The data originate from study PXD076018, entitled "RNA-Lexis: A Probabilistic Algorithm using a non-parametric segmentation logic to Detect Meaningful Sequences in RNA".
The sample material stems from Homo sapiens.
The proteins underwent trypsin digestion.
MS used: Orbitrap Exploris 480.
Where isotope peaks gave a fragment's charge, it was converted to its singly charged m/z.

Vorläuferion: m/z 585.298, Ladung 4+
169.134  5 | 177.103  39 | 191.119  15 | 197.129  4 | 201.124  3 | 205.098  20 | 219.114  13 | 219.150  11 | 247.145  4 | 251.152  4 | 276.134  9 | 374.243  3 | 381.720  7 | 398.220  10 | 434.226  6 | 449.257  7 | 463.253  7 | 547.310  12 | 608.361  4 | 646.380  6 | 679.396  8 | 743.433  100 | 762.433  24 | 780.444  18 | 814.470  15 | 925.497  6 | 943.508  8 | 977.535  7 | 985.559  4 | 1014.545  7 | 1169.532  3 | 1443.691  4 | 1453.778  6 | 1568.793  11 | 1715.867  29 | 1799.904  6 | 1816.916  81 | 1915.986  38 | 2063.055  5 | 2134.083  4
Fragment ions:
374.243,y3
1453.778,y12
1568.793,y13
1715.867,y14
1816.916,y15
1915.986,y16
2063.055,y17
2134.083,y18
205.098,b2
276.134,b3
1799.904,y15-NH3
177.103,a2
191.119,int(FA-CO)
201.124,int(VT)
219.114,int(FA)
219.150,int(FV-CO)
247.145,int(FV)
Leading candidate: GFAFVTFDDHDTVDK(+57.02)IVVQK
Chance of being right: 0.15
Also possible: GFAFVTFDDH(+57.02)DTVDKIVVQK 0.10; another sequence or form 0.75